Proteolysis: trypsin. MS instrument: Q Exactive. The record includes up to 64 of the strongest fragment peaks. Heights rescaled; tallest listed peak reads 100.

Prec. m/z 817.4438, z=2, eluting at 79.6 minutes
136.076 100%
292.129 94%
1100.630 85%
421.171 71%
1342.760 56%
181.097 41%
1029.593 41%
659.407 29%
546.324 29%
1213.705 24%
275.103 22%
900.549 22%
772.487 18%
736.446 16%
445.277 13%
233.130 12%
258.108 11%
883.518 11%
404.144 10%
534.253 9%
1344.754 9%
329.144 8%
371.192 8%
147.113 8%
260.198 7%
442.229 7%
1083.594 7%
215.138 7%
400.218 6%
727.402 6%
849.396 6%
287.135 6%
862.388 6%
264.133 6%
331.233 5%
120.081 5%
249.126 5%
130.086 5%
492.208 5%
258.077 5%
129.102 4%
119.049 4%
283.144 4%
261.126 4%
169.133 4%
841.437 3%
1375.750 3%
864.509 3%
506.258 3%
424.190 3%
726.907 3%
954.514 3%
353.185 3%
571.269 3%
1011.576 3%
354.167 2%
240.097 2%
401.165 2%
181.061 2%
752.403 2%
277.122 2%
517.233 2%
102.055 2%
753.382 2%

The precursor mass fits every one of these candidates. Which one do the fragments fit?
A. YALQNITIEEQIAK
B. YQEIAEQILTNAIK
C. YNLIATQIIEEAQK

(B)

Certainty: confident, 99%
Fragment annotation: 102.055 Imm-E; 129.102 y(1)-H2O; 130.086 y(1)-NH3; 136.076 Imm-Y; 147.113 y(1); 215.138 LT internal; 240.097 QE-H2O internal; 258.108 QE internal; 260.198 y(2); 264.133 a(2); 275.103 b(2)-NH3; 287.135 TNA internal; 292.129 b(2); 329.144 AEQ internal; 331.233 y(3); 353.185 QEI-H2O internal; 371.192 QEI internal; 400.218 LTNA internal; 404.144 b(3)-NH3; 421.171 b(3); 442.229 QEIA internal; 445.277 y(4); 506.258 a(4); 517.233 b(4)-NH3; 534.253 b(4); 546.324 y(5); 659.407 y(6); 726.907 y(13)-H2O++; 727.402 y(13)-NH3++; 772.487 y(7); 862.388 b(7); 883.518 y(8)-NH3; 900.549 y(8); 1011.576 y(9)-H2O; 1029.593 y(9); 1083.594 y(10)-NH3; 1100.630 y(10); 1213.705 y(11); 1342.760 y(12)